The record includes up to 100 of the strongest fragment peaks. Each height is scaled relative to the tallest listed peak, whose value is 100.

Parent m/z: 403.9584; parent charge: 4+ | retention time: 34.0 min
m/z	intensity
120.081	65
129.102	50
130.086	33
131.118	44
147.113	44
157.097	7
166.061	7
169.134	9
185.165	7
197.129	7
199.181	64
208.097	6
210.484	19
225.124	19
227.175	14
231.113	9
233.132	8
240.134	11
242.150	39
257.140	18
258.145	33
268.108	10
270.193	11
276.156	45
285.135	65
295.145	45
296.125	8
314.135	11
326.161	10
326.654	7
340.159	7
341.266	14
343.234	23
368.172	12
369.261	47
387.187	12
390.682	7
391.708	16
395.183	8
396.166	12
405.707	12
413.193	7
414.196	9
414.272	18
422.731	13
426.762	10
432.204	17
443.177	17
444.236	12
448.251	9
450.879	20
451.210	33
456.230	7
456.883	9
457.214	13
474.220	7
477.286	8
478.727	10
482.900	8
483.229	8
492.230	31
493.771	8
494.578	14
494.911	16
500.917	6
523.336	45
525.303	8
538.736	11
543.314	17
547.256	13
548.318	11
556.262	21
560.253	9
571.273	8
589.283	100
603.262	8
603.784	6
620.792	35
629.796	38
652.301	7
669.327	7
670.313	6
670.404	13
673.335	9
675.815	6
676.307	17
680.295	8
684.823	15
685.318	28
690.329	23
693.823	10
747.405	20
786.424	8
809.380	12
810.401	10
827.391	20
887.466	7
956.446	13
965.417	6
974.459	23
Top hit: LLQFHFHTPSEEK - 0.99
Mods: none; Formula: C75H109N19O21; Bond coverage: 10 of 12; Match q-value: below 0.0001; Neutral mass: 1611.804 Da; Residues the ladder does not order: S10-E11
Interpreted peaks: imm(F) = 120.081; y1-H2O = 129.102; y1-NH3 = 130.086; y1 = 147.113; a2 = 199.181; b2 = 227.175; LQ internal = 242.150; FH-CO internal = 257.140; y2-H2O = 258.145; y2 = 276.156; FH internal = 285.135; y5(2+) = 295.145; PSE-H2O internal = 296.125; PSE internal = 314.135; y3-H2O = 387.187; QFH internal = 413.193; y7(2+) = 414.196; FHF internal = 432.204; PSEE internal = 443.177; y4-H2O = 474.220; y8-H2O(2+) = 478.727; y4 = 492.230; y9-H2O(2+) = 547.256; y9(2+) = 556.262; y5-H2O = 571.273; y5 = 589.283; y10-H2O(2+) = 620.792; y10(2+) = 629.796; y11-H2O(2+) = 684.823; y11-NH3(2+) = 685.318; y6 = 690.329; y11(2+) = 693.823; b6 = 786.424; y7-H2O = 809.380; y7 = 827.391; y8-H2O = 956.446; y8 = 974.459

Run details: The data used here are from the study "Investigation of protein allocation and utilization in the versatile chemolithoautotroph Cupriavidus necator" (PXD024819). The biological material was derived from Cupriavidus necator H16. Recorded for this sample: strain: H16 (DSM 428); genome: GCA_000009285.2; material: whole cells; setting: chemostat steady state; medium: minimal medium, ammonium limitation (fructose carbon source); dilution rate: 0.25 per hour. The digesting enzyme was trypsin. For these measurements the instrument was Q Exactive HF and fragmentation was done by HCD.